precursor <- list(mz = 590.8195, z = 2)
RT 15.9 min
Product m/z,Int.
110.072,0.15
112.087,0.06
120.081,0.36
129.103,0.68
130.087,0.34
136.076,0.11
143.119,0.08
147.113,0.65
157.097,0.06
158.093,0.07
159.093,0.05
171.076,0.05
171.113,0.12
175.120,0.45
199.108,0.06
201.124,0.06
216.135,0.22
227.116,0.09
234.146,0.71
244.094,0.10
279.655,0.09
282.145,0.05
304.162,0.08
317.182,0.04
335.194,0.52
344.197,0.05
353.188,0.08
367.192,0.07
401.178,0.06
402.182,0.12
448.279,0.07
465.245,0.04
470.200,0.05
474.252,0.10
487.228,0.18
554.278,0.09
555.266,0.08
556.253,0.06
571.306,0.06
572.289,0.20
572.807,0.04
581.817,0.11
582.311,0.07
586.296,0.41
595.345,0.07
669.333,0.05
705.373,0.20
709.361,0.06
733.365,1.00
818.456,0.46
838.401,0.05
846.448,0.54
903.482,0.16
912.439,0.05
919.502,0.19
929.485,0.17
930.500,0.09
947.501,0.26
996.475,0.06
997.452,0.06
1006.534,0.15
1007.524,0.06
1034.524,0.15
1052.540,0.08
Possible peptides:
1. SRNEVFITSK (99%)
Modifications: none | Formula: C51H85N15O17 | Monoisotopic mass: 1179.6248 Da | Share of listed intensity explained: 72% | Backbone bonds with an ion: 6 of 9 | Neutral mass: 1179.624 Da
Peaks accounted for: [(112.087, "Imm-R-NH3"), (120.081, "Imm-F"), (129.103, "y1-H2O"), (130.087, "y1-NH3"), (147.113, "y1"), (216.135, "y2-H2O"), (227.116, "b2-NH3"), (234.146, "y2"), (244.094, "int. NE"), (317.182, "y3-H2O"), (335.194, "y3"), (448.279, "y4"), (465.245, "b8-H2O++"), (470.200, "b4-NH3"), (474.252, "b8++"), (487.228, "b4"), (581.817, "parent-H2O++"), (582.311, "parent-NH3++"), (586.296, "b5"), (595.345, "y5"), (705.373, "a6"), (733.365, "b6"), (818.456, "a7"), (846.448, "b7"), (919.502, "a8"), (929.485, "b8-H2O"), (947.501, "b8"), (1006.534, "a9"), (1034.524, "b9")]

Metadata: Enzyme: trypsin. Spectra were acquired by HCD fragmentation.